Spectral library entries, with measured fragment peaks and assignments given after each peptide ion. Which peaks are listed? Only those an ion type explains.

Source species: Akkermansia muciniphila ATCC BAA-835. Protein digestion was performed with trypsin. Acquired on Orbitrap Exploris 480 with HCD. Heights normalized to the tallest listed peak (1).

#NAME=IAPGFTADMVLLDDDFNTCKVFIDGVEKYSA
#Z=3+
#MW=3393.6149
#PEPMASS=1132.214
#mz	Relative intensity	label
120.0806	0.425	imm(F)
136.0755	0.181	imm(Y)
157.1334	0.480	a2
185.1285	0.408	b2
302.1497	0.770	int. PGF
340.1513	0.153	y3
346.1436	0.130	int. DMV
373.1862	0.109	int. APGF
403.1976	0.482	int. PGFT
421.2088	0.100	int. EKY
468.2451	0.572	y4
474.2361	0.407	int. PGFTA
486.2707	0.152	b5
589.2617	1.000	int. PGFTAD
597.2876	0.395	y5
753.3779	0.717	y7
868.4036	0.391	y8
910.9490	0.119	y16(2+)
911.4523	0.196	y16(2+) isotope
968.4616	0.114	y17(2+)
981.4872	0.257	y9
1025.9764	0.122	y18(2+)
1026.4757	0.182	y18(2+) isotope
1083.4946	0.262	y19(2+)
1128.5579	0.457	y10
1140.0375	0.269	y20(2+)
1140.5347	0.546	y20(2+) isotope
1196.5742	0.430	y21(2+)
1197.0774	0.955	y21(2+) isotope
1227.6278	0.184	y11
1246.1090	0.242	y22(2+)
1246.6102	0.493	y22(2+) isotope
1311.6333	0.184	y23(2+)
1312.1310	0.458	y23(2+) isotope
1369.1536	0.193	y24(2+)
1369.6483	0.575	y24(2+) isotope
1404.6741	0.141	y25(2+)
1455.1930	0.153	y26(2+)
1455.6891	0.586	b27-NH3(2+)
$$$$
Probability correct: 99%

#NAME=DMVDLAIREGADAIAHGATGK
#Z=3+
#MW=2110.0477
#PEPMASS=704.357
#mz	Relative intensity	label
104.0528	0.024	imm(M)
110.0713	0.101	imm(H)
129.1022	0.085	y1-H2O
130.0862	0.025	y1-NH3
147.1129	0.032	y1
157.1337	0.090	int. LA-CO
185.1289	0.052	int. LA
204.1339	0.035	y2
219.0798	0.749	a2
247.0746	0.719	b2
285.6516	0.045	y6(2+)
305.1817	0.055	y3
321.1718	0.070	y7(2+)
346.1428	0.102	b3
376.2197	0.036	y4
377.7142	0.029	y8(2+)
413.2338	0.054	y9(2+)
433.2408	0.205	y5
461.1693	0.130	b4
470.7465	0.025	y10(2+)
534.7769	0.025	y12(2+)
552.2859	0.025	y6-H2O
570.2985	0.188	y6
574.2527	0.052	b5
622.3339	0.122	y19(3+)
623.3269	0.031	y7-H2O
641.3366	0.253	y7
645.2918	0.035	b6
666.0137	0.024	y20(3+)
666.3448	0.035	y20(3+) isotope
677.3477	0.099	y14(2+)
679.3217	0.024	b13(2+)
698.6896	0.059	parent-NH3(3+)
725.3854	0.025	y15-NH3(2+)
733.8881	0.170	y15(2+)
754.4268	0.073	y8
760.4077	0.049	y16-H2O(2+)
760.8967	0.031	y16-NH3(2+)
769.4098	0.403	y16(2+)
816.9463	0.042	y17-H2O(2+)
825.4619	0.082	y9
825.9503	0.391	y17(2+)
874.4653	0.087	y18-H2O(2+)
883.4657	1.000	y18(2+)
923.9904	0.059	y19-H2O(2+)
924.4969	0.085	y19-NH3(2+)
932.9996	0.646	y19(2+)
940.4893	0.048	y10
1068.5389	0.035	y12
1197.6023	0.042	y13
1286.6024	0.051	b12
1357.6335	0.068	b13
$$$$
Probability correct: 99%

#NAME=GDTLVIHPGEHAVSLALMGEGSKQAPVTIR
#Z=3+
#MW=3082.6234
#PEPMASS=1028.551
#mz	Relative intensity	label
110.0712	0.085	imm(H)
175.1190	0.112	y1
235.1195	0.040	int. HP
274.1022	0.105	b3
369.1743	0.065	b4-H2O
387.1870	0.165	b4
458.2625	0.058	a5
468.2404	0.062	b5-H2O
486.2555	0.283	b5
528.8102	0.101	y10(2+)
581.3287	0.047	b6-H2O
585.3712	0.170	y5
591.2894	0.046	int. PGEHAV
599.3410	0.149	b6
614.3135	0.066	b12(2+)
621.8429	0.102	y12(2+)
656.4090	0.145	y6
663.8466	0.095	b13(2+)
687.3611	0.102	y13(2+)
698.3521	0.094	b14-H2O(2+)
707.3596	0.128	b14(2+)
708.4045	0.131	a7
736.3984	0.437	b7
743.9091	0.063	y14(2+)
754.8955	0.126	b15-H2O(2+)
763.9021	0.083	b15(2+)
784.4672	0.191	y7
799.4211	0.398	b16(2+)
855.9635	0.171	b17(2+)
879.4848	0.075	y17(2+)
912.5580	0.049	y8
921.4821	0.082	b18(2+)
971.2015	0.154	y28(3+)
1014.5247	0.099	b20(2+)
1019.5030	0.165	b10
1022.5471	0.090	parent-H2O(3+)
1022.8812	0.253	parent-NH3(3+)
1033.0629	0.048	y20(2+)
1056.6171	0.188	y10
1126.1058	0.095	y22(2+)
1150.5853	0.057	b23(2+)
1165.6200	0.047	y23-H2O(2+)
1166.1030	0.064	y23-NH3(2+)
1174.6251	1.000	y23(2+)
1185.6509	0.067	y11
1214.6227	0.047	b24(2+)
1234.1587	0.086	y24-H2O(2+)
1234.6324	0.092	y24-NH3(2+)
1242.6832	0.340	y12
1243.1554	0.398	y24(2+)
1299.7034	0.223	y25(2+)
1349.2361	0.062	y26(2+)
1373.7241	0.170	y13
1413.7277	0.130	b14
1486.8171	0.096	y14
1557.8264	0.066	y15
$$$$
Probability correct: 99%